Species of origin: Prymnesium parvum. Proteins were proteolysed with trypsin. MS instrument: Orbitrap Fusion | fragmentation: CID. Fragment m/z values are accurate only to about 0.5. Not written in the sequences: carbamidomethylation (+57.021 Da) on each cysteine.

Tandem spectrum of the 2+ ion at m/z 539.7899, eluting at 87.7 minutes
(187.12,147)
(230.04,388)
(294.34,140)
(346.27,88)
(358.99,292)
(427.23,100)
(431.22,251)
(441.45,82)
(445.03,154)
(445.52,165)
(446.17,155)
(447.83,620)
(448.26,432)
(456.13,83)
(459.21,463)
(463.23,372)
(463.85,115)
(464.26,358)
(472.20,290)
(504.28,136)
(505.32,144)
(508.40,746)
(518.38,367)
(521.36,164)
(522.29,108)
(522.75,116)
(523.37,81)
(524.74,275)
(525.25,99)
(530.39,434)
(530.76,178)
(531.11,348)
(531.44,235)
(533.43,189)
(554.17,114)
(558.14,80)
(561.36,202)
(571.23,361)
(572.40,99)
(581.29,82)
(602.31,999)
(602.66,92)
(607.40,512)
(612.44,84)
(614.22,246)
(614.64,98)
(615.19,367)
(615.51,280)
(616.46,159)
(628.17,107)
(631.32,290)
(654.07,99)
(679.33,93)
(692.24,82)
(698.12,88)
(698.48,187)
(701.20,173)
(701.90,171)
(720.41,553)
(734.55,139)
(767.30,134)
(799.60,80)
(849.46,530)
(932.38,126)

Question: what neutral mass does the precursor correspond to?
The value is 1077.565 Da, the product of (m/z − 1.00728) and 2.

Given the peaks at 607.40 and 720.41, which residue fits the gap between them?
gap=113.01; residue=leucine or isoleucine (L/I); residue mass=113.08

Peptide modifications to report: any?
Negative.

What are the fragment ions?
508.40 = y4, 607.40 = y5, 720.41 = y6, 849.46 = y7, 230.04 = b2, 358.99 = b3, 472.20 = b4, 571.23 = b5, 932.38 = b8, 554.17 = b5-NH3, 767.30 = b7-H2O, 531.11 = precursor-H2O²⁺, 572.40 = b5 iso1

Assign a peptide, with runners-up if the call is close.
1) NDELVTIFK (0.99)